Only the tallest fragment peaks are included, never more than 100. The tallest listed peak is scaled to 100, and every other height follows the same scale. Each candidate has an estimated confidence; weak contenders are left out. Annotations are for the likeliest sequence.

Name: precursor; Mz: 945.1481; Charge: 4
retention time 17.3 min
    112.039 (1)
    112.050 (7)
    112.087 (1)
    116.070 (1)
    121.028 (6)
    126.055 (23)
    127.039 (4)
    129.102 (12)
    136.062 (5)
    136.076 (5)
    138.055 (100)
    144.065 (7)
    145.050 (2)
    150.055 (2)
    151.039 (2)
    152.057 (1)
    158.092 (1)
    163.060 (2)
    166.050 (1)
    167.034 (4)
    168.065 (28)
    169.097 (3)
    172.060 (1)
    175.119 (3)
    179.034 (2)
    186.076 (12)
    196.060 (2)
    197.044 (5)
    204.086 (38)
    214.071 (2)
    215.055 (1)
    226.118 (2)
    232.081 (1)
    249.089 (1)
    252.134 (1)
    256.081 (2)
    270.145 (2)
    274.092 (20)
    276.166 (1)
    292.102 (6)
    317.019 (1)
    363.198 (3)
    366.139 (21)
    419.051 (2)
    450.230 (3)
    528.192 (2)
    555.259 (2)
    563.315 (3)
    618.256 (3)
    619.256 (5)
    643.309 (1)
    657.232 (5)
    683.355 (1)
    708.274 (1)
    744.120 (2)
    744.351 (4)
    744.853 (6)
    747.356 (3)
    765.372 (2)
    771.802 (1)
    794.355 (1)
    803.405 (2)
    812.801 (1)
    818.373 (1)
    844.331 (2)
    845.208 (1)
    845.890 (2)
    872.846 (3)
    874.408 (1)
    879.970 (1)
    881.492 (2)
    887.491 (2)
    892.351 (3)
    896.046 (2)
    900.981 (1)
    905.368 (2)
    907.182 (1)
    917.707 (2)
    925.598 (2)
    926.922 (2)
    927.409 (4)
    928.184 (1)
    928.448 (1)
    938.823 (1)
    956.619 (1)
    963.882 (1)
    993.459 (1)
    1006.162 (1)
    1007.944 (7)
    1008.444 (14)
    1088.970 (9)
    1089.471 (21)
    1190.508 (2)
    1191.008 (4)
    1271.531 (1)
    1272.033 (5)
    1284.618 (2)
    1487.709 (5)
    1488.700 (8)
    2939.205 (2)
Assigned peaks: 175.12: y1+, 276.17: y2+, 363.20: y3+, 450.23: y4+, 563.32: y5+, 765.37: y7+, 993.46: y9+, 158.09: y1-NH3+, 747.36: y7-H2O+, 818.37: b7-NH3+, 138.06: HexNAc fragment, 144.07: HexNAc fragment, 168.07: HexNAc-2H2O, 186.08: HexNAc-H2O, 204.09: HexNAc, 274.09: NeuAc-H2O, 292.10: NeuAc, 366.14: HexHexNAc, 528.19: Hex2HexNAc, 657.23: HexHexNAcNeuAc, 744.35: Y1++, 845.89: Y2++, 926.92: Y3++, 1007.94: Y4++, 1088.97: Y5++, 1284.62: Y0+, 1487.71: Y1+, 112.09: immonium R-NH3, 136.08: immonium Y, 744.85: Y1++ isotope, 1008.44: Y4++ isotope, 1089.47: Y5++ isotope, 1488.70: Y1+ isotope
Candidate sequences:
  YKNNSDISSTR with an N-glycan of about 2491 Da, composition not settled, taking the precursor as the M+2 isotope peak: 90%

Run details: Organism: Homo sapiens. Conditions of this sample: material: B cell receptor immunoglobulin (gel band); isotype: IgM. Proteins were proteolysed with trypsin. Instrument: Orbitrap Exploris 480.